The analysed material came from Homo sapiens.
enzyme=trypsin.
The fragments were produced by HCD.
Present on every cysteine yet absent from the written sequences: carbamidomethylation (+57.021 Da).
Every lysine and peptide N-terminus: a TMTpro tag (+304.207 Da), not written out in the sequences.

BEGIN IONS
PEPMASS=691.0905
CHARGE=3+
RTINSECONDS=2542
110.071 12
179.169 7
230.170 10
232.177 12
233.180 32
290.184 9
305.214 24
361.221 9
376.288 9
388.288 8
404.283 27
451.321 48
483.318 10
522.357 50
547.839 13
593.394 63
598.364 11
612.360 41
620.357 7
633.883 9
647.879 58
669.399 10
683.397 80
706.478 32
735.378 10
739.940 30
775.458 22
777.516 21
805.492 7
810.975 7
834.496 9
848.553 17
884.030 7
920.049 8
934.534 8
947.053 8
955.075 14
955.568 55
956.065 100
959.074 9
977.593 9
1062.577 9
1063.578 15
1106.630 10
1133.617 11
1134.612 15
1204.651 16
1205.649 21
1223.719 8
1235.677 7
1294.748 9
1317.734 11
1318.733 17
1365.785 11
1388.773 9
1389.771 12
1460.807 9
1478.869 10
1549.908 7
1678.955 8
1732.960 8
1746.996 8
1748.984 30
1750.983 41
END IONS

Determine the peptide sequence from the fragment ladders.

Since the precursor at m/z 691.0905 has charge 3+, its neutral mass is 2070.250 Da.

Here is the y series, read from the C-terminus and starting from water plus a proton (19.018):
y1 451.321: +432.303 = K(+304.21)
y2 522.357: +71.036 = A
y3 593.394: +71.037 = A
y4 706.478: +113.084 = L/I
y5 777.516: +71.038 = A
y6 848.553: +71.037 = A
y7 977.593: +129.040 = E
y8 1106.630: +129.037 = E
y9 1235.677: +129.047 = E
Intact peptide (MH+) less the final y ion: 835.58 = perhaps K(+304.21) + V, after taking off the terminal +304.21 (order unknown)

The b-ion series, read from the N-terminus, with a start of 1.007 (one proton):
b1 404.283: +403.276 = V with the terminal +304.21
b? 1223.719: +819.436 = an unresolved gap
b? 1294.748: +71.029 = A
b? 1365.785: +71.037 = A
b? 1478.869: +113.084 = L/I
b? 1549.908: +71.039 = A
What is left from the last b ion to MH+ less water: 503.34 = perhaps A + K(+304.21) (order unknown)

The complement of y 1235.677 lies 432.30 from b 404.283: K(+304.21)

Calculated mass 2070.251 Da; matched peptide VKEEEAALAAK. The mass differences alone cannot distinguish L from I.

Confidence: high, 99%
Fragment annotation:
| m/z | ion |
|---|---|
| 305.21 | cleaved tag |
| 376.29 | a1 |
| 404.28 | b1 |
| 451.32 | y1 |
| 483.32 | b3 2+ |
| 522.36 | y2 |
| 547.84 | b4 2+ |
| 593.39 | y3 |
| 612.36 | b5 2+ |
| 647.88 | b6 2+ |
| 683.40 | b7 2+ |
| 706.48 | y4 |
| 739.94 | b8 2+ |
| 775.46 | b9 2+ |
| 777.52 | y5 |
| 810.98 | b10 2+ |
| 834.50 | y10 2+ |
| 848.55 | y6 |
| 977.59 | y7 |
| 1106.63 | y8 |
| 1223.72 | b5 |
| 1235.68 | y9 |
| 1294.75 | b6 |
| 1365.79 | b7 |
| 1478.87 | b8 |
| 1549.91 | b9 |